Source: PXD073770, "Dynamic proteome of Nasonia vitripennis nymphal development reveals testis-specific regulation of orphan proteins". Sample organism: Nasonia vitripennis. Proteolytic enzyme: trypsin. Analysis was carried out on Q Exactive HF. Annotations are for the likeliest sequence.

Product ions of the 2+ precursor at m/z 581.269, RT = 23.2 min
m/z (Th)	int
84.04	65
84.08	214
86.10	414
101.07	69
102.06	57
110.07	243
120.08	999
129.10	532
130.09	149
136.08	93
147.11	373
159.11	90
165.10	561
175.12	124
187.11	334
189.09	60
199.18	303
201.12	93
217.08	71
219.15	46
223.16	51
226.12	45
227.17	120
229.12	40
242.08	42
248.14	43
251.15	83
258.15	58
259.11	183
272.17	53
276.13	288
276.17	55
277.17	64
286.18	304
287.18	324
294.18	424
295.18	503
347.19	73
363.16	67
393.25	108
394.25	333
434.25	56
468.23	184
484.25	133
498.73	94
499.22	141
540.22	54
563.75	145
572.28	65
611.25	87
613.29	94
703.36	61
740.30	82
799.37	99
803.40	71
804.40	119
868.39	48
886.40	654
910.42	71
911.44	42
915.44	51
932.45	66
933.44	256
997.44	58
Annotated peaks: Imm-F at 120.08, y_7 at 886.40, y_1-18 at 129.10, y_1 at 147.11, b_2 at 276.13, Imm-H at 110.07, Imm-K-17 at 84.08, b_2-17 at 259.11, y_1-17 at 130.09, y_4 at 484.25, y_6 at 799.37, y_8-18^2 at 498.73, y_5 at 613.29, y_3 at 347.19, Imm-Q at 101.07, b_3 at 363.16, Imm-E-18 at 84.04, y_2-18 at 258.15, Imm-E at 102.06, int(SWEH) at 540.22, y_7-18 at 868.39, a_2 at 248.14
Likeliest peptide: FQSWEHAEK, probability 99%
Modified residues: none; Formula: C53H72N14O16; Theoretical neutral mass: 1160.5251 Da; Intensity explained: 42%; Backbone bonds with an ion: 6 of 8; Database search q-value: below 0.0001; Observed mass: 1160.523 Da